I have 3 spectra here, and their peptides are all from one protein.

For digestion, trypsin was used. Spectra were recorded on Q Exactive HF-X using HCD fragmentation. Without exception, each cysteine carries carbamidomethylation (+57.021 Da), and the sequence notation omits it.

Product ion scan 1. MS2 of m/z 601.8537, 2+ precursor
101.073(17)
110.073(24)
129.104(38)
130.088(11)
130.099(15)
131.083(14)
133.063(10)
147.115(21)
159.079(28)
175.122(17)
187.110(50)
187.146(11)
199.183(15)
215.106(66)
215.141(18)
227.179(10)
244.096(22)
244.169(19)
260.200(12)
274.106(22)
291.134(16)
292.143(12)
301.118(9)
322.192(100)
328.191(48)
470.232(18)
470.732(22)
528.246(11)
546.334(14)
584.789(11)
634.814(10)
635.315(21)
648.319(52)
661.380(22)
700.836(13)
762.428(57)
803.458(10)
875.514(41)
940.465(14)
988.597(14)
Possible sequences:
- DVILTSAMKPK: 0.99
Peak identities: y1 147.115; y2 244.169; y6 661.380; y7 762.428; y8 875.514; y9 988.597; b2 215.106; b3 328.191; y1-H2O 129.104; y1-NH3 130.088; y6-H2O^2+ 322.192; a2 187.110

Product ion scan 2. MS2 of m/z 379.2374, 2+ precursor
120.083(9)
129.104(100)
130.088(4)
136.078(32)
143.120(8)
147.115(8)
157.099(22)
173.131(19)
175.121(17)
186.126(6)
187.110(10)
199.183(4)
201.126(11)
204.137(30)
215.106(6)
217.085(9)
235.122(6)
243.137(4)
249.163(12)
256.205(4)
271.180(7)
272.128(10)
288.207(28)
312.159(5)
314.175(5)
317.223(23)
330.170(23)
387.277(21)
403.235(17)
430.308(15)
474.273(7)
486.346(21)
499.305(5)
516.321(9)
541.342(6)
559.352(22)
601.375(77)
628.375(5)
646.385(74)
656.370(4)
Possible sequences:
- GVDVVIR: 0.99
Peak identities: y1 175.121; y2 288.207; y3 387.277; y4 486.346; y5 601.375; b2 157.099; b3 272.128; y2-NH3 271.180; a2 129.104; internal-VD-CO 187.110; internal-VD 215.106; internal-VDV 314.175

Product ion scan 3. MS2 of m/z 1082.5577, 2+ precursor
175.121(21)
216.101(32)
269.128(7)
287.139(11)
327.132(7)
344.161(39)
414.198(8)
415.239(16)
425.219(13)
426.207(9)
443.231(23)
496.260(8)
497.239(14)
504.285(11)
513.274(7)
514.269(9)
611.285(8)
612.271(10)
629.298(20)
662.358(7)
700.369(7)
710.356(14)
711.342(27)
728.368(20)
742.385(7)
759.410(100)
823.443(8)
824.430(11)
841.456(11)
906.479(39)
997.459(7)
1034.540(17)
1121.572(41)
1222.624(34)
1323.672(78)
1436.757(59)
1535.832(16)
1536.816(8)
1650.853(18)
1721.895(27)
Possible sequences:
- NTAGVADVITTSQFPGTTLDR: 0.99
Peak identities: y1 175.121; y4 504.285; y6 662.358; y7 759.410; y8 906.479; y9 1034.540; y10 1121.572; y11 1222.624; y12 1323.672; y13 1436.757; y14 1535.832; y15 1650.853; y16 1721.895; b2 216.101; b3 287.139; b4 344.161; b5 443.231; b6 514.269; b7 629.298; b8 728.368; b9 841.456; y7-NH3 742.385; b3-H2O 269.128; b4-NH3 327.132; b5-H2O 425.219; b5-NH3 426.207; b6-H2O 496.260; b6-NH3 497.239; b7-H2O 611.285; b7-NH3 612.271; b8-H2O 710.356; b8-NH3 711.342; b9-H2O 823.443; b9-NH3 824.430; a5 415.239; a8 700.369

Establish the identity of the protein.
Ribosome biogenesis GTPase YqeH (yqeH, A0AAW9JXT8, Carnobacterium maltaromaticum).

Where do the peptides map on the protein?
DVILTSAMKPK (146-156), NTAGVADVITTSQFPGTTLDR (194-214), GVDVVIR (367-373).

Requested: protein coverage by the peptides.
Sequence coverage: 39/377 residues, 10%.